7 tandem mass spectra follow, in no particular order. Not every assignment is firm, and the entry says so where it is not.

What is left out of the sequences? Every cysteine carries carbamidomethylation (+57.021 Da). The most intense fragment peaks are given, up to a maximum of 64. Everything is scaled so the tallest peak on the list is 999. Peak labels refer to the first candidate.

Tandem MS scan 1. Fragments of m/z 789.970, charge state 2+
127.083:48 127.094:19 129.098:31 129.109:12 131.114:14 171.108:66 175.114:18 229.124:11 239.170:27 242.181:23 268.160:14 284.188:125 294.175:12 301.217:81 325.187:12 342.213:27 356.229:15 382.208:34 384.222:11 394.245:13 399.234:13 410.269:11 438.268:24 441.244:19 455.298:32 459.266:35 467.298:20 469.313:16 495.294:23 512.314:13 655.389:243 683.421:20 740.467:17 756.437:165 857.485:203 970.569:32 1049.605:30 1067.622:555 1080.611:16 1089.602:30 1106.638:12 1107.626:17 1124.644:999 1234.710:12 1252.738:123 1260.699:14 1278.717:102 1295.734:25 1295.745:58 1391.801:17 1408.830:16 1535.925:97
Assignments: 1124.644 y12; 1067.622 y11; 655.389 y7; 857.485 y9; 756.437 y8; 1278.717 y13-NH3; 1295.745 y13; 459.266 y5; 455.298 b4; 970.569 y10; 1049.605 y11-H2O; 342.213 int. IK(+43.01)G; 438.268 b4-NH3; 495.294 b5-NH3; 1391.801 y14-NH3; 1107.626 y12-NH3; 1408.830 y14; 356.229 int. AIK(+43.01); 1234.710 b13; 1106.638 y12-H2O
ID: VAIK(+43.01)GPLTTPVGGGIR (highly likely)
Elemental formula: C70H123N21O20
Monoisotopic mass: 1577.9253 Da
Stretches of unproven order: V1-A2, P10-V11, G14-R16

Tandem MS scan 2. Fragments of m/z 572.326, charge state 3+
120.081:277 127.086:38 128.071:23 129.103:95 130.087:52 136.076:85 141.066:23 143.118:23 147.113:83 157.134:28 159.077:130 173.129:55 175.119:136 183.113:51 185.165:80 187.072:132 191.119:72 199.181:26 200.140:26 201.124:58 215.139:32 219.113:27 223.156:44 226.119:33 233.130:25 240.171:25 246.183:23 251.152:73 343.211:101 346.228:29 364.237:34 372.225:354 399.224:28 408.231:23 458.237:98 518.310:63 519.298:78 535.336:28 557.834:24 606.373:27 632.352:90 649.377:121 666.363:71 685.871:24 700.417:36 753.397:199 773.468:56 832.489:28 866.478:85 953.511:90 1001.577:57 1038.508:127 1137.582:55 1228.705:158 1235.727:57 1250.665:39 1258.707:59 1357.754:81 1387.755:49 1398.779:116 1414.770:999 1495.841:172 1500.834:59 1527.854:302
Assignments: 372.225 y4; 120.081 imm. F; 753.397 y7; 649.377 b5; 129.103 y1-H2O; 632.352 b5-NH3; 953.511 y9; 866.478 y8; 147.113 y1; 519.298 y5; 251.152 b2; 666.363 y6; 518.310 b4-NH3; 201.124 y2-NH3; 130.087 y1-NH3; 223.156 a2; 364.237 b3; 226.119 int. PGA; 346.228 b3-H2O; 535.336 b4; 200.140 y2-H2O
ID: HILK(+43.01)NISLSFFPGAK (highly likely)
Elemental formula: C81H127N21O20
Monoisotopic mass: 1713.9566 Da
Stretches of unproven order: H1-I2, P12-A14

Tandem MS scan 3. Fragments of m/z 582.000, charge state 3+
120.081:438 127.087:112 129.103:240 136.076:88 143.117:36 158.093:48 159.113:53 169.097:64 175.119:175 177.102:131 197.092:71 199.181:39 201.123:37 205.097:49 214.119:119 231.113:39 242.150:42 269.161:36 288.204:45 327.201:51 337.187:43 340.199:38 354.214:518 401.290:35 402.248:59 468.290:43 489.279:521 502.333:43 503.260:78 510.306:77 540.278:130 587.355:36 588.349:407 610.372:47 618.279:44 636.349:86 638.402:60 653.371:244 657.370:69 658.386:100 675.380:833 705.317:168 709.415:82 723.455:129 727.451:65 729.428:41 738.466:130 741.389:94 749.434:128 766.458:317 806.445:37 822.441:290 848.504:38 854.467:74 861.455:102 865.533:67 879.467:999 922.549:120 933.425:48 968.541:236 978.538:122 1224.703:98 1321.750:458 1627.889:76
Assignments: 879.467 y8; 675.380 y6; 489.279 y4; 354.214 b4; 120.081 b3-H2O^2; 588.349 y5; 766.458 b8; 822.441 y7; 653.371 b7; 175.119 y1; 177.102 int. GF-CO; 738.466 a8; 749.434 b8-NH3; 978.538 y9; 922.549 b10; 861.455 y8-H2O; 636.349 b7-NH3; 510.306 int. PK(+43.01)AGL; 657.370 y6-H2O; 865.533 b9; 169.097 b4-NH3^2; 402.248 y3; 327.201 int. GLVG; 205.097 int. GF; 158.093 y1-NH3; 288.204 y2; 337.187 b4-NH3; 468.290 int. AKPK(+43.01); 242.150 int. AGL; 340.199 int. PK(+43.01)A; 848.504 b9-NH3; 269.161 int. PK(+43.01)
ID: GAKPK(+43.01)AGLVGFSVSNLR (more likely than not); or GAK(+43.01)PKAGLVGFSVSNLR (less likely)
Localization is not certain.

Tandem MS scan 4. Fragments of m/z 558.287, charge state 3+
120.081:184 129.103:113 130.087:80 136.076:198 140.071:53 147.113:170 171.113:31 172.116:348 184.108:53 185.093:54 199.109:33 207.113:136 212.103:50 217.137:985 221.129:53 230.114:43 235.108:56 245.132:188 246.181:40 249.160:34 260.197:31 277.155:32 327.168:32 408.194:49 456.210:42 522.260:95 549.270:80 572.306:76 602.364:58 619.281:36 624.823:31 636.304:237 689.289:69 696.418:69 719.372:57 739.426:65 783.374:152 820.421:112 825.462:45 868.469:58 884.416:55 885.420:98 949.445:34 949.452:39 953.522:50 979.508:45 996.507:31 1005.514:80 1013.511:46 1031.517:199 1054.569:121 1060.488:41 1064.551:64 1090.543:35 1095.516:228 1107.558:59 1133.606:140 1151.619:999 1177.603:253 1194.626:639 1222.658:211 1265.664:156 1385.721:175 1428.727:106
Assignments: none made
ID: no reliable match

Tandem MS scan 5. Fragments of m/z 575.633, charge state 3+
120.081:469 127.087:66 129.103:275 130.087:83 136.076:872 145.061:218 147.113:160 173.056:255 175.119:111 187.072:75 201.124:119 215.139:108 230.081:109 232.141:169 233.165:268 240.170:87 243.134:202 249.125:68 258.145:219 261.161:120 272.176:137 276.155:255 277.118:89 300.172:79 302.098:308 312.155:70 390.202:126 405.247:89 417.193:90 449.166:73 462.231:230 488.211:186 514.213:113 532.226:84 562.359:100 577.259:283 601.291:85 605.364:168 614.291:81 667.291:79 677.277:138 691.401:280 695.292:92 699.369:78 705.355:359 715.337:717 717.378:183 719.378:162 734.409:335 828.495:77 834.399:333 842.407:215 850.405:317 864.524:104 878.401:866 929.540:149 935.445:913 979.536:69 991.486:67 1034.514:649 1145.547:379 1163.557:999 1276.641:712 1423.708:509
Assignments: 136.076 imm. Y; 878.401 b7; 715.337 b6; 734.409 y6; 850.405 a7; 129.103 y1-H2O; 488.211 b4; 717.378 y6-NH3; 605.364 y5; 147.113 y1; 405.247 y3; 601.291 b5; 130.087 y1-NH3; 991.486 b8
ID: SREDINYIESLSK(+43.01)K (highly likely)
Elemental formula: C73H121N21O27
Monoisotopic mass: 1723.8741 Da
Stretches of unproven order: S1-D4, S10-L11, S12-K13

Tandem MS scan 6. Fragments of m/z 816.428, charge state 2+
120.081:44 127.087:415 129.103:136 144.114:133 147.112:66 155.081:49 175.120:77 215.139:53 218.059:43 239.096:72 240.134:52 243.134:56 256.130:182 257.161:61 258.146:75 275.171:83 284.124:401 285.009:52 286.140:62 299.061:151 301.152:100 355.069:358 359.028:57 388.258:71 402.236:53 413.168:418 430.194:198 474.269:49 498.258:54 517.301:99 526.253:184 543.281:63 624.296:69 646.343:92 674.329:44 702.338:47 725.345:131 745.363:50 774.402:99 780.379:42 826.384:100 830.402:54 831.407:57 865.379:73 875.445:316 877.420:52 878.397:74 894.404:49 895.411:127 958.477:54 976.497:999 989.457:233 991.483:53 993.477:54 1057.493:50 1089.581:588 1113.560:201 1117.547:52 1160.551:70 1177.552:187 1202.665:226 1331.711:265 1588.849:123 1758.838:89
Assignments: 976.497 y8; 1089.581 y9; 413.168 b3-NH3; 284.124 b2-NH3; 875.445 y7; 1331.711 y11; 1202.665 y10; 430.194 b3; 526.253 b4-NH3; 129.103 y1-H2O; 144.114 a1; 301.152 b2; 774.402 y6; 517.301 y4; 646.343 y5; 275.171 y2; 258.146 y2-NH3; 388.258 y3; 147.112 y1; 543.281 b4; 257.161 y2-H2O; 243.134 int. EL; 215.139 int. LT
ID: K(+43.01)EELLTTQEELQK (highly likely)
Elemental formula: C69H118N18O27
Monoisotopic mass: 1630.8414 Da
Stretches of unproven order: K1-E2

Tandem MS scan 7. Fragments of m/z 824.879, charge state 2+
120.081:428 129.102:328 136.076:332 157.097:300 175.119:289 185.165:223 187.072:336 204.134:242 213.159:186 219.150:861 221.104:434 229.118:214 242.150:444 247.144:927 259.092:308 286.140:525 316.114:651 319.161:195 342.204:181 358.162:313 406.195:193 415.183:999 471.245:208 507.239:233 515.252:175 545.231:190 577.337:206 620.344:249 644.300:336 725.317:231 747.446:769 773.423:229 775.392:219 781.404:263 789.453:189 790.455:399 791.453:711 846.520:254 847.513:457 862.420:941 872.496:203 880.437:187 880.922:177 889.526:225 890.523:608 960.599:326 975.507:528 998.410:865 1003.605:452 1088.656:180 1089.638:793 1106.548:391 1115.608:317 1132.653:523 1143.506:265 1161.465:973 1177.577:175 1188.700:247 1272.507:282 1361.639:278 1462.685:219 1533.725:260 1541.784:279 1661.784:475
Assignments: 1161.465 y11; 247.144 b2; 998.410 y10; 219.150 a2; 120.081 imm. F; 136.076 imm. Y; 129.102 y1-H2O; 1272.507 y12-NH3; 204.134 y2; 507.239 y5; 725.317 y7; 319.161 y3; 406.195 y4
ID: FVLQYGTDSMTSN(+0.98)GK (almost certain)
Elemental formula: C71H109N17O26S
Monoisotopic mass: 1647.7450 Da
Stretches of unproven order: F1-V2, L3-Q4, G6-D8, S9-M10, G14-K15

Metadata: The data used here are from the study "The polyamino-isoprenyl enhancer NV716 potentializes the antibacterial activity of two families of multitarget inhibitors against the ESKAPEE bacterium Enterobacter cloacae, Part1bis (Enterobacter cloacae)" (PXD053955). Taxonomy: Enterobacter cloacae. Proteolysis was carried out with trypsin. MS instrument: Q Exactive Plus. Multiply charged fragments may be listed at their singly charged m/z, since the data were charge-deconvoluted.